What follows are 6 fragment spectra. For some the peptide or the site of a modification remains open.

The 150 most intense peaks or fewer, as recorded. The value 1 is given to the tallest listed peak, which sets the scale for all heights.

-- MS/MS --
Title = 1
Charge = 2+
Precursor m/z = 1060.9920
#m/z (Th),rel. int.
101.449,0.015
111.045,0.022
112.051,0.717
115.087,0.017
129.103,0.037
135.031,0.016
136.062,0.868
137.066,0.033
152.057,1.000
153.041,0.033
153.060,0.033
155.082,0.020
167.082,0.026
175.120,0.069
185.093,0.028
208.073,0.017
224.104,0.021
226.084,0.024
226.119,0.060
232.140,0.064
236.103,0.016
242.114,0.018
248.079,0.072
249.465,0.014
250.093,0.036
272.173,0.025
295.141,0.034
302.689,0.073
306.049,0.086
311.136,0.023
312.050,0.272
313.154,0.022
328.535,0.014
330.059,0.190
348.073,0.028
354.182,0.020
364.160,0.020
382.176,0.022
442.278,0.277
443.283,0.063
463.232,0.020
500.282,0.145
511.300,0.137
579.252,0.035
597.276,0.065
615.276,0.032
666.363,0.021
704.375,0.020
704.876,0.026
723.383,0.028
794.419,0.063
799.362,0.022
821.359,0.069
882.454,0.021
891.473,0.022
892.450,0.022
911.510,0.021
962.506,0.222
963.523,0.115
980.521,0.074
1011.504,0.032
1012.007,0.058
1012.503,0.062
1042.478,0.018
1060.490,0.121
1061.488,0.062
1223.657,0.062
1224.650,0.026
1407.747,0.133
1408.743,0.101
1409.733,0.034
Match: AGPSSSGAPSPTNGGSAKS(ph)PLGR as its M+1 isotope
Confidence in the match: good
Modified residues: phosphorylation on S19
Order not shown by the fragments: A1-P3, S5-A8, P9-S10, P11-S19, P20-L21
Peak annotations:
  442.278 y(4)
  511.300 y(5)-H3PO4
  1407.747 y(15)-H3PO4
  1060.490 parent 2+
  1408.743 y(15)-H3PO4 iso1
  175.120 y(1)
  597.276 b(8)-H2O
  232.140 y(2)
  443.283 y(4) iso1
  1012.503 parent-H3PO4 2+ iso2
  1223.657 y(13)-H3PO4
  226.119 b(3)
  1012.007 parent-H3PO4 2+ iso1
  295.141 b(4)-H2O
  1011.504 parent-H3PO4 2+
  615.276 b(8)
  704.876 y(15)-H3PO4 2+ iso1
  1224.650 y(13)-H3PO4 iso1
  382.176 b(5)-H2O
  799.362 b(10)
  313.154 b(4)
  911.510 y(10)-H3PO4
  704.375 y(15)-H3PO4 2+

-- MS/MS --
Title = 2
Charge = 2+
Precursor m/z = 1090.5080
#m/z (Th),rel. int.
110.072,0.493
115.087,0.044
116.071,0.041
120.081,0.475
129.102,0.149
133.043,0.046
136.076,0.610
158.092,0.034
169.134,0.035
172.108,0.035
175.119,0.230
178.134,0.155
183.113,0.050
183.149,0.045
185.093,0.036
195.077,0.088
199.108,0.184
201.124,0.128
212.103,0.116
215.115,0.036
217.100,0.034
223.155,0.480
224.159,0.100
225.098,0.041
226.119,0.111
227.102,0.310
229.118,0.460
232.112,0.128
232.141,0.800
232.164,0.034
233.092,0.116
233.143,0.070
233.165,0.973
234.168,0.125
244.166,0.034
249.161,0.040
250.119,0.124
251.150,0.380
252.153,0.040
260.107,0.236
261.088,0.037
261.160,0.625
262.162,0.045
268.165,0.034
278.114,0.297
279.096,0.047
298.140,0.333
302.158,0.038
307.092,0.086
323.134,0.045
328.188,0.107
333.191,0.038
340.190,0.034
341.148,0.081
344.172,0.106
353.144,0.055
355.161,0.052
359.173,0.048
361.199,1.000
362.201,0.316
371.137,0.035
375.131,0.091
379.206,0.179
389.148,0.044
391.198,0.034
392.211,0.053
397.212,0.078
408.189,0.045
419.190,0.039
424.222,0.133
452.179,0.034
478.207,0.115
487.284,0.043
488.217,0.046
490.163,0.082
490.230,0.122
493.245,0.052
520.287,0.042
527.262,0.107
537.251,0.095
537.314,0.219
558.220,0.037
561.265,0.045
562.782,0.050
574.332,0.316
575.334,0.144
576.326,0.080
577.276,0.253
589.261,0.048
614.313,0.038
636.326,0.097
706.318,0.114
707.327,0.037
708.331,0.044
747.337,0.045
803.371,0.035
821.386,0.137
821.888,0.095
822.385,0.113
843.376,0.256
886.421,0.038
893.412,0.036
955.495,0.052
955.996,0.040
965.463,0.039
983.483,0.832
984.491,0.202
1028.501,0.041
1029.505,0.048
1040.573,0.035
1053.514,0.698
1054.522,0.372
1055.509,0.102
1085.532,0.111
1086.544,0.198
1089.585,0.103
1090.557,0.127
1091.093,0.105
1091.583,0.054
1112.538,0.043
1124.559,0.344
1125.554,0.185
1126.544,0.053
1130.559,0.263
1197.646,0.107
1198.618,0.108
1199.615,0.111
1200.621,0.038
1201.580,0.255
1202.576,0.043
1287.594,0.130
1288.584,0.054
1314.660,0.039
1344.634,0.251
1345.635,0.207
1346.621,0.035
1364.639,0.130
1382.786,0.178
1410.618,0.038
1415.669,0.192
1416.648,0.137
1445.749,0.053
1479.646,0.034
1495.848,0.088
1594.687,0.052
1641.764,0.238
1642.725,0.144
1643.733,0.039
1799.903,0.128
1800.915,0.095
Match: FIYN(deam)PEAGYAPIHEVMDGR
Confidence in the match: fair
Competing matches: FIYNPEAGYAPIHEVMDGR as its M+1 isotope [speculative]
Peak annotations (top candidate):
  233.165 a(2)
  232.141 y(2)
  1053.514 y(9)
  261.160 b(2)
  136.076 Y immonium
  110.072 H immonium
  223.155 internal-IH-CO
  120.081 F immonium
  229.118 internal-EV
  251.150 internal-IH
  1054.522 y(9) iso1
  1124.559 y(10)
  298.140 internal-PEA
  227.102 internal-PE
  843.376 y(7)
  577.276 y(5)
  1344.634 y(12)
  1641.764 y(15)
  175.119 y(1)
  1345.635 y(12) iso1
  1415.669 y(13)
  1125.554 y(10) iso1
  199.108 internal-PE-CO
  821.386 y(15) 2+
  424.222 b(3)
  201.124 internal-EV-CO
  234.168 a(2) iso1
  478.207 y(4)
  706.318 y(6)
  822.385 y(15) 2+ iso2
  527.262 y(9) 2+
  224.159 internal-IH-CO iso1
  821.888 y(15) 2+ iso1
  233.143 y(2) iso1
  355.161 internal-PEAG
  562.782 y(10) 2+
  589.261 internal-PEAGYA
  279.096 internal-YN(deam)
  262.162 b(2) iso1
  747.337 b(6)-H2O
  708.331 y(13) 2+
  252.153 internal-IH iso1
  707.327 y(6) iso1
  215.115 y(2)-NH3
  893.412 b(8)
  158.092 y(1)-NH3

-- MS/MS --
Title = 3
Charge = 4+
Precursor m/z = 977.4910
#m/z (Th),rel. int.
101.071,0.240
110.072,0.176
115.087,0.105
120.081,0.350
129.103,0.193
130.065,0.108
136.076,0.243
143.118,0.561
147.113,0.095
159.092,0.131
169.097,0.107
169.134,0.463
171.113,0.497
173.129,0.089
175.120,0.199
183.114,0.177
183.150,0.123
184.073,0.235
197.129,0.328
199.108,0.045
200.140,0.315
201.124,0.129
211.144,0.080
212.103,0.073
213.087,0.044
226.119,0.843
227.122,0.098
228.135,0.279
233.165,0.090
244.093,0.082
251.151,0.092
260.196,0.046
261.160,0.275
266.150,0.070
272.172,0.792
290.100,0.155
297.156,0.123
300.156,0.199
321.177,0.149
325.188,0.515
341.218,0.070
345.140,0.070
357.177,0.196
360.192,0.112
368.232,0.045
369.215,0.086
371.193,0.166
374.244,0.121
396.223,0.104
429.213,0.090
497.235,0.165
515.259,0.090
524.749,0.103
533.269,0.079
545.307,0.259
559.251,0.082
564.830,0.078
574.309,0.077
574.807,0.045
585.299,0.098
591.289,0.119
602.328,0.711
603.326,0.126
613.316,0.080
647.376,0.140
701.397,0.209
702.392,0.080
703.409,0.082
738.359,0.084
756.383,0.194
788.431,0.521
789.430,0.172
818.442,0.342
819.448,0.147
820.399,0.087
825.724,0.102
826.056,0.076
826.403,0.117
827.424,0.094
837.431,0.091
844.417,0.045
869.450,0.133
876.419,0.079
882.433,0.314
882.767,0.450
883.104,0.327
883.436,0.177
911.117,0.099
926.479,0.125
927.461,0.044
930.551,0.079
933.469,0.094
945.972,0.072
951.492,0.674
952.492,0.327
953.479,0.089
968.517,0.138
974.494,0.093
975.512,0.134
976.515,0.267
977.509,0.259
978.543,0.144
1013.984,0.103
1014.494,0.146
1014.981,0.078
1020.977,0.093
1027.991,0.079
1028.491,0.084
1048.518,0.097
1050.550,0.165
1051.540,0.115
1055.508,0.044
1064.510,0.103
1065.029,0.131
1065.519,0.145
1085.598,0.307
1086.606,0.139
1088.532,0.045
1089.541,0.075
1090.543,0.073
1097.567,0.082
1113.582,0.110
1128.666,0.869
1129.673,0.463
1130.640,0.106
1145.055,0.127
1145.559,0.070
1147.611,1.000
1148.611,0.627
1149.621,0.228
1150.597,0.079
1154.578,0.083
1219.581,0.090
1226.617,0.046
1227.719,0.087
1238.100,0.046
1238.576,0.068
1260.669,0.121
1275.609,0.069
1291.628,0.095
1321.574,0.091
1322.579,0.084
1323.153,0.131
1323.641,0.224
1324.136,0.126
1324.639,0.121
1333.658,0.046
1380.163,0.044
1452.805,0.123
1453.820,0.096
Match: AVEAFTHLVQEVTGDDRWPHLQ(deam)DIPVYSVGPATTR as its M+1 isotope
Confidence in the match: fair
Competing matches: AVEAFTHLVQEVTGDDRWPHLQDIPVYSVGPATTR as its M+2 isotope [speculative]
Peak annotations (top candidate):
  1147.611 y(11)
  226.119 internal-GPA
  602.328 y(6)
  951.492 y(9)
  1148.611 y(11) iso1
  143.118 a(2)
  788.431 y(8)
  325.188 internal-VGPA
  171.113 b(2)
  120.081 F immonium
  952.492 y(9) iso1
  545.307 y(5)
  136.076 Y immonium
  101.071 Q immonium
  1149.621 y(11) iso2
  701.397 y(7)
  300.156 b(3)
  175.120 y(1)
  357.177 internal-VQE
  756.383 b(7)
  110.072 H immonium
  789.430 y(8) iso1
  371.193 b(4)
  1050.550 y(10)
  968.517 b(9)
  869.450 b(8)
  159.092 W immonium
  1145.055 b(20) 2+
  603.326 y(6) iso1
  926.479 y(17) 2+
  360.192 y(3)-NH3
  585.299 y(6)-NH3
  227.122 internal-GPA iso1
  1291.628 y(23) 2+
  933.469 y(9)-H2O
  738.359 b(7)-H2O
  1028.491 b(18) 2+ iso1
  1097.567 y(19) 2+
  613.316 b(11) 2+
  1027.991 b(18) 2+
  574.309 y(11) 2+
  341.218 internal-LVQ
  1145.559 b(20) 2+ iso1
  844.417 b(22) 3+
  574.807 y(11) 2+ iso1
  1380.163 b(24) 2+

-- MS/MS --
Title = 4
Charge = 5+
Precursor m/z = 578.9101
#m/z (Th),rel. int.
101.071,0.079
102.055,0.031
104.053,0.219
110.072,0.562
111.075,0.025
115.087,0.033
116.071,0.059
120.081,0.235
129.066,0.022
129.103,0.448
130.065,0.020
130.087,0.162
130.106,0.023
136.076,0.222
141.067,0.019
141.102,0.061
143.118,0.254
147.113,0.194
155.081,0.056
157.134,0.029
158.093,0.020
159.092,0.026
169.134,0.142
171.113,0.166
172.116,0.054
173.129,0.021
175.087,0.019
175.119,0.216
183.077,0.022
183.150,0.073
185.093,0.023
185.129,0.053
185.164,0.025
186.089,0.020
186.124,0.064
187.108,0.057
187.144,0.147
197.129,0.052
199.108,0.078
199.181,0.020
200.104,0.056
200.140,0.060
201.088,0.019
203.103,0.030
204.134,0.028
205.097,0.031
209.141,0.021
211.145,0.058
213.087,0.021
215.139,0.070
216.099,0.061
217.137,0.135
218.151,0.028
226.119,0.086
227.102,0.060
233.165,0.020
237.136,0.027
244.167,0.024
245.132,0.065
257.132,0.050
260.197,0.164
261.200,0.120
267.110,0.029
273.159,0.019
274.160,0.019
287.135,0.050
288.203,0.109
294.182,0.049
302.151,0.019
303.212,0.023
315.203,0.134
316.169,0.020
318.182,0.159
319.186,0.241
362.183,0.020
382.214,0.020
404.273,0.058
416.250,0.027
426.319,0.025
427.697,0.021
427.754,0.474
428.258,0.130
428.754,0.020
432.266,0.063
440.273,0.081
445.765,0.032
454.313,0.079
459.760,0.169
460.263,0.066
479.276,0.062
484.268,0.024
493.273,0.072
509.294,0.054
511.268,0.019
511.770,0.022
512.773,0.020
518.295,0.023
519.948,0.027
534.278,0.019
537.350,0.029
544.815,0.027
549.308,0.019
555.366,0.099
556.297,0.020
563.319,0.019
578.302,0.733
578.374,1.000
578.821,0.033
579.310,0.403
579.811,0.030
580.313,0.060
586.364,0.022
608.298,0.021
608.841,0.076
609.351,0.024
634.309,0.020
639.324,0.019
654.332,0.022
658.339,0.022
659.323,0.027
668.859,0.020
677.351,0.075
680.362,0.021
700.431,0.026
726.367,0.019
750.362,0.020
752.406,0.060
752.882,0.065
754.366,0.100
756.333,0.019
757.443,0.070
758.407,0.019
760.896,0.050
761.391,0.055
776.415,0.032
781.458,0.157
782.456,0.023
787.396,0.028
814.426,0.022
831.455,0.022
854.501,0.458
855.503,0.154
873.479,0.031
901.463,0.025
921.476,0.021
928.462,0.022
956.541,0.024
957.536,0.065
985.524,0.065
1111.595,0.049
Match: RLALTPEHVAQFTHETGKPVNFTPAK as its M+1 isotope
Confidence in the match: firm
Modified residues: none
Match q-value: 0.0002
Order not shown by the fragments: R1-L4, P6-E7, F12-K18
Peak annotations:
  110.072 H immonium
  129.103 y(1)-H2O
  120.081 F immonium
  147.113 y(1)
  459.760 b(8) 2+
  130.087 y(1)-NH3
  781.458 b(7)
  315.203 y(3)
  555.366 b(5)
  101.071 Q immonium
  454.313 b(4)
  608.841 b(11) 2+
  677.351 y(6)
  460.263 b(8) 2+ iso1
  200.140 y(2)-H2O
  509.294 b(9) 2+
  776.415 y(7)
  102.055 E immonium
  873.479 y(8)
  537.350 b(5)-H2O
  218.151 y(2)
  416.250 y(4)
  544.815 b(10) 2+
  901.463 y(16) 2+
  111.075 H immonium iso1
  426.319 a(4)
  782.456 b(7) iso1
  130.106 y(1)-H2O iso1
  928.462 y(17)-NH3 2+
  758.407 y(7)-H2O
  563.319 y(5)
  273.159 y(5)-H2O 2+

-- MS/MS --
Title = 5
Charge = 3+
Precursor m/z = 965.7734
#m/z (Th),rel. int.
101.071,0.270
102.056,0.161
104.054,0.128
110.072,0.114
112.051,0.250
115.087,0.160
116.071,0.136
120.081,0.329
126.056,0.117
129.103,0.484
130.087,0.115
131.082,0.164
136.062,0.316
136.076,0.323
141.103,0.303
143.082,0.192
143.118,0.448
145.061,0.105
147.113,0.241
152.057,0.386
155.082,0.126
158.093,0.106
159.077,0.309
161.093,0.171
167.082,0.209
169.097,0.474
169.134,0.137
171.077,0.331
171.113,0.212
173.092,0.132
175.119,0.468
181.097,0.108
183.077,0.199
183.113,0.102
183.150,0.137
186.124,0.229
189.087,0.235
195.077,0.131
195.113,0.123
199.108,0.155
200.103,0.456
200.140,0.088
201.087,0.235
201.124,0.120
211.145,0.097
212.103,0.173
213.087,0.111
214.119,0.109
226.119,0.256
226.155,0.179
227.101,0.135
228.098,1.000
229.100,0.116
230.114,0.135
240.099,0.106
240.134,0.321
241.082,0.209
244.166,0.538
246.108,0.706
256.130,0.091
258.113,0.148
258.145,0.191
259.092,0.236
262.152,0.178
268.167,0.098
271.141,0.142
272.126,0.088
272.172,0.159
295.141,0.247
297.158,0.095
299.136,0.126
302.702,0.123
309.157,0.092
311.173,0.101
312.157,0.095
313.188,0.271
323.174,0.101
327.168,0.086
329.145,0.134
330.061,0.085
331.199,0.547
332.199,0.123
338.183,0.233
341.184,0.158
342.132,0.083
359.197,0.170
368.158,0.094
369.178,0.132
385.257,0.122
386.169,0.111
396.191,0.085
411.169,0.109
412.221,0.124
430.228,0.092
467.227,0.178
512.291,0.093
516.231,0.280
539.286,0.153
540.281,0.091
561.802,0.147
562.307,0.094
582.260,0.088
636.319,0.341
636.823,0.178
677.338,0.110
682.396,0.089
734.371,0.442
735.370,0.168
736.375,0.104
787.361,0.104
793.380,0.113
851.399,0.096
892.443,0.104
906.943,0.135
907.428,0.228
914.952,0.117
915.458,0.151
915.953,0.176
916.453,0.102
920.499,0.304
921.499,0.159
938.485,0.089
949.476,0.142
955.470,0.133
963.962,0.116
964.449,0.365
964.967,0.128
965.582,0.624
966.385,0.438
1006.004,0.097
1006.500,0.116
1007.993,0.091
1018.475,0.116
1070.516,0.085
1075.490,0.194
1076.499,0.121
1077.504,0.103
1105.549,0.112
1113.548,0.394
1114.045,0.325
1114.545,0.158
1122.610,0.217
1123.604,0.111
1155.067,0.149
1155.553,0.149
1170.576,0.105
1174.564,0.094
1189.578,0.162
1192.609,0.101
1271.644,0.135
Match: TSGIAQEIS(ph)PQTFYSNAPQRPES(ph)PK as its M+2 isotope
Confidence in the match: tentative
Competing matches: TSGIAQEISPQTFYS(ph)NAPQRPES(ph)PK as its M+2 isotope [speculative]; TSGIAQEISPQTFY(ph)SNAPQRPES(ph)PK as its M+2 isotope [speculative]
Peak annotations (top candidate):
  228.098 b(3)-H2O
  246.108 b(3)
  331.199 a(4)
  244.166 y(2)
  129.103 y(1)-H2O
  171.077 b(2)-H2O
  120.081 F immonium
  136.076 Y immonium
  240.134 internal-SGI-H2O
  920.499 y(8)-H3PO4
  313.188 y(3)-H3PO4
  101.071 Q immonium
  147.113 y(1)
  189.087 b(2)
  258.145 internal-SGI
  226.155 y(2)-H2O
  915.953 y(16)-H3PO4 2+ iso2
  161.093 a(2)
  359.197 b(4)
  102.056 E immonium
  921.499 y(8)-H3PO4 iso1
  341.184 b(4)-H2O
  539.286 y(5)-H3PO4
  915.458 y(16)-H3PO4 2+ iso1
  329.145 internal-AQE
  412.221 b(5)-H2O
  332.199 a(4) iso1
  914.952 y(16)-H3PO4 2+
  229.100 b(3)-H2O iso1
  1018.475 y(8)
  130.087 y(1)-NH3
  411.169 y(3)
  916.453 y(16)-H3PO4 2+ iso3
  1192.609 y(11)-H3PO4
  297.158 internal-APQ
  430.228 b(5)
  309.157 internal-PQT-H2O
  540.281 b(6)-H2O
  327.168 internal-PQT

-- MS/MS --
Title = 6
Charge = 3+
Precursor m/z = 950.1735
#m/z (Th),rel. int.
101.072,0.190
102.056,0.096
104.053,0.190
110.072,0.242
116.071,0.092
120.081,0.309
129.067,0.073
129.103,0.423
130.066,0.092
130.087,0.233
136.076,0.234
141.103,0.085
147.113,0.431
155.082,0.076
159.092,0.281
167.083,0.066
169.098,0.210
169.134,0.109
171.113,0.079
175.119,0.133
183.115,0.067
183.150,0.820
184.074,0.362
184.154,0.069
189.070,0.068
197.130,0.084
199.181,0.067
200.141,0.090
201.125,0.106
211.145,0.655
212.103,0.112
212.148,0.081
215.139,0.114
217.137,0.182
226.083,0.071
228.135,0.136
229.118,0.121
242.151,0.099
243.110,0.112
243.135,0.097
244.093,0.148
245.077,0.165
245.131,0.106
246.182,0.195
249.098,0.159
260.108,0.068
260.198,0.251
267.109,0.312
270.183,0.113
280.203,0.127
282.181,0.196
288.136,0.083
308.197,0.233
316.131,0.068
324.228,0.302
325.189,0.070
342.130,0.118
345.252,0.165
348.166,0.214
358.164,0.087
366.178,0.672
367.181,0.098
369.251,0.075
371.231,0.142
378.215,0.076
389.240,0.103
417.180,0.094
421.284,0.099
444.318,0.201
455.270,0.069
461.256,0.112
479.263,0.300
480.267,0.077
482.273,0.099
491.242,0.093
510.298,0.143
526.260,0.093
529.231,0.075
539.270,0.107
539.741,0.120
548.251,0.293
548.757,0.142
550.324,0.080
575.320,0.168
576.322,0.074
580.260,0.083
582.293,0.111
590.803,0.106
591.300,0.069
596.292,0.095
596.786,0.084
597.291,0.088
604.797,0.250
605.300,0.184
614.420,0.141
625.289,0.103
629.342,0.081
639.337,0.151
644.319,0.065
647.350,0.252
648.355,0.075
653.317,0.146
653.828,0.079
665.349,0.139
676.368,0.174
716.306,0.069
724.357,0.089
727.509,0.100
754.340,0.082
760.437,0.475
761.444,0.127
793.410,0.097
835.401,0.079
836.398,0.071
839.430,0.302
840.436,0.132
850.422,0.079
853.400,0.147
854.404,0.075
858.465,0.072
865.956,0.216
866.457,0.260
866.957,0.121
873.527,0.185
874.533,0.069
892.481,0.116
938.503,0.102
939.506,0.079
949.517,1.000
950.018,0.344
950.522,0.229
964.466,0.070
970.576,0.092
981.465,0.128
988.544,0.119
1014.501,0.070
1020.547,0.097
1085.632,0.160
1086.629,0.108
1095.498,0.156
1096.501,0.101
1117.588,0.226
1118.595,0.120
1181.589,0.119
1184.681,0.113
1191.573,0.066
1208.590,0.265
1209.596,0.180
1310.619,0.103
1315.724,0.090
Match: MGAQQHTVQNLPILMVDNELGIVVVK as its M+2 isotope
Confidence in the match: firm
Modified residues: none
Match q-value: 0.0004
Order not shown by the fragments: M1-G2, Q4-T7, N18-E19, G21-I22
Peak annotations:
  949.517 parent 3+
  147.113 y(1)
  129.103 y(1)-H2O
  324.228 internal-LPI
  548.251 b(10) 2+
  1208.590 b(11)
  604.797 b(11) 2+
  110.072 H immonium
  130.087 y(1)-NH3
  444.318 y(4)
  246.182 y(2)
  104.053 M immonium
  101.072 Q immonium
  605.300 b(11) 2+ iso1
  1209.596 b(11) iso1
  345.252 y(3)
  1085.632 y(10)
  1095.498 b(10)
  853.400 b(8)
  653.317 b(12) 2+
  548.757 b(10) 2+ iso1
  614.420 y(6)
  981.465 b(9)
  539.741 b(10)-NH3 2+
  270.183 internal-GIV
  1184.681 y(11)
  1086.629 y(10) iso1
  1096.501 b(10) iso1
  727.509 y(7)
  102.056 E immonium
  596.292 b(11)-NH3 2+
  491.242 b(9) 2+
  970.576 y(9)
  1315.724 y(12)
  754.340 b(7)
  835.401 b(8)-H2O
  369.251 internal-GIVV
  854.404 b(8) iso1
  836.398 b(8)-H2O iso1
  325.189 internal-NLP
  455.270 internal-PILM
  260.108 b(3)
  189.070 b(2)
  1191.573 b(11)-NH3
  644.319 b(12)-H2O 2+
Likely interfering peptide: EHVLPALIDEPPILEDQVYTWEIK, 3+, precursor 949.83. Ions: y(2) 260.198, b(2) 267.109, b(3) 366.178, y(3) 389.240, b(4) 479.263, y(4) 575.320, b(6) 647.350, y(5) 676.368, b(7) 760.437, y(6) 839.430, y(7) 938.503, b(9) 988.544, b(10) 1117.588, y(9) 1181.589

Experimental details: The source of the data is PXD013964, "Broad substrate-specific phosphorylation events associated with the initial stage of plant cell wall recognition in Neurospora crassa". Organism(s): Neurospora crassa. Enzymatic digestion was performed using trypsin. Instrument = Q Exactive.